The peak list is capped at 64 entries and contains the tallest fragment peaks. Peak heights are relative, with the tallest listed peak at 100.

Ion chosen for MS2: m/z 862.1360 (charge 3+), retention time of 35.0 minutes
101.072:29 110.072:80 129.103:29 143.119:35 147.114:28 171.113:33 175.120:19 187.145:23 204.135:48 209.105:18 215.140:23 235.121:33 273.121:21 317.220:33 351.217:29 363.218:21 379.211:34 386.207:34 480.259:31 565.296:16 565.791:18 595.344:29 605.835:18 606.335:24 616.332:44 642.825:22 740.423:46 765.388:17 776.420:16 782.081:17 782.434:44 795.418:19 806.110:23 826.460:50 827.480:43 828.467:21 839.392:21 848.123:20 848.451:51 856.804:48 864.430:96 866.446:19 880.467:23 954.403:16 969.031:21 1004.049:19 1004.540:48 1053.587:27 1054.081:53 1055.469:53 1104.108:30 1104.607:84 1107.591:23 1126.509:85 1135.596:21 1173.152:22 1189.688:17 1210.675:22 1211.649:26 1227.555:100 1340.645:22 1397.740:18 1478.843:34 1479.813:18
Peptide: AVAHTVADTLQPGLPHKPLPSDLGK, carrying a sodium ion in place of a proton (+21.982 Da) at an undetermined site
Est. probability: 0.40
Measured neutral mass: 2583.386 Da
Fragment annotation: {"y1+": 147.114, "y2+": 204.135, "y3+": 317.220, "y8+": 848.451, "y11+": 1210.675, "y11++": 605.835, "b2+": 171.113, "b4+": 379.211, "b5+": 480.259, "b8+": 765.388, "b9+": 866.446, "b11+": 1107.591, "y1-H2O+": 129.103, "a2+": 143.119, "a4+": 351.217, "int(PHK)": 363.218, "Q immonium": 101.072, "H immonium": 110.072, "y11++ isotope": 606.335}

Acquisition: The sample is from Saccharomyces cerevisiae. The sample: material: mitochondria; genotype: fmp40 deletion; method: Orbitrap Exploris 480, DDA positive mode. Digestion was done with trypsin. Fragment ions were generated by HCD.